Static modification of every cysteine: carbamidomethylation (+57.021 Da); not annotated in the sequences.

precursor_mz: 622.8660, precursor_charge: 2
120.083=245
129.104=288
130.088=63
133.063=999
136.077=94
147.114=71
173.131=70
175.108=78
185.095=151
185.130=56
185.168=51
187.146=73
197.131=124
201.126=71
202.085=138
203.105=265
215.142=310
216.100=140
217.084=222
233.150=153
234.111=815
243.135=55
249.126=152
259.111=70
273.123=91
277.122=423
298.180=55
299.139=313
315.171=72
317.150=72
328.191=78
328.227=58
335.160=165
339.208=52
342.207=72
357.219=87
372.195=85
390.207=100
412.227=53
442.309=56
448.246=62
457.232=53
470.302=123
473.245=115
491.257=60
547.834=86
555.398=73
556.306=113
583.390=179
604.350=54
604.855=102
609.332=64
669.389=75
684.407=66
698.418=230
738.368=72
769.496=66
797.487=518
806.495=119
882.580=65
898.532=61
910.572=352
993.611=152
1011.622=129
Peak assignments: {"133.063": "y1 +N", "234.111": "y2 +T", "335.160": "y3 +T", "448.246": "y4 +L", "357.219": "b3 +KLD", "470.302": "b4 +I", "583.390": "b5 +I", "698.418": "b6 +D", "797.487": "b7 +V", "910.572": "b8 +L", "1011.622": "b9 +T", "216.100": "y2-H2O", "217.084": "y2-NH3", "317.150": "y3-H2O", "339.208": "b3-H2O", "993.611": "b9-H2O", "547.834": "b10-H2O²⁺", "442.309": "a4", "555.398": "a5", "769.496": "a7", "882.580": "a8", "185.095": "TT-H2O internal", "187.146": "LT-CO internal", "197.131": "LT-H2O internal", "203.105": "TT internal", "215.142": "LT internal", "328.191": "IDV internal", "342.207": "LDI internal", "457.232": "DIID internal"}
Candidate peptides:
1. KLDIIDVLTTN [0.99]
Mods: none; Chemical formula: C55H97N13O19; Theoretical neutral mass: 1243.7024 Da; Error: +12.1 ppm; Cleavages seen: 8 of 10; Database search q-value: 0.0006; Peptide ends: one end was not made by the enzyme

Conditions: For digestion, trypsin was used. Setup: Q Exactive HF-X, HCD.